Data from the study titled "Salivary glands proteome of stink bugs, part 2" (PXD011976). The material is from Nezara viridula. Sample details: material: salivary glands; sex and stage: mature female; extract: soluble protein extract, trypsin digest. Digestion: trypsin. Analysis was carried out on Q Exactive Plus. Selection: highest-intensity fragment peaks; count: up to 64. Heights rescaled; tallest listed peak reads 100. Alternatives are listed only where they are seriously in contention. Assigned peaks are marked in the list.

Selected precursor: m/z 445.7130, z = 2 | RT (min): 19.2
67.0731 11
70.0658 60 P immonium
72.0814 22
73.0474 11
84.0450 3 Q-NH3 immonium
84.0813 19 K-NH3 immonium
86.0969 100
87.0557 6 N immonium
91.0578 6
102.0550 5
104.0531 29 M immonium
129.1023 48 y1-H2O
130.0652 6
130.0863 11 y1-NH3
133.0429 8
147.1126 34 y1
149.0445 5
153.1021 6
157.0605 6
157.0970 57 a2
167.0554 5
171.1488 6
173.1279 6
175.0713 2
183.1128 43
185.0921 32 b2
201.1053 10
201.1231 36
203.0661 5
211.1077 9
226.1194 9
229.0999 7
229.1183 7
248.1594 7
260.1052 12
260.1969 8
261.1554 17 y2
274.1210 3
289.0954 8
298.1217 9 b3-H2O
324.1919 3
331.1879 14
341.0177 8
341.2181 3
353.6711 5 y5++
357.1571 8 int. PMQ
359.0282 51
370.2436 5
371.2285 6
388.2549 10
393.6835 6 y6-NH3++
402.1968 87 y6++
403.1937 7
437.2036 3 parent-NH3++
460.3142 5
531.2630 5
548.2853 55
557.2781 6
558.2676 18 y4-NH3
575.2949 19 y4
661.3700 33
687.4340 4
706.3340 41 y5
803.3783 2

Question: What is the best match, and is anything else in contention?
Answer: SPMQWNK
P(correct): 0.98

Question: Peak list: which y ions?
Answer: y1, y2, y4, y5 and y6.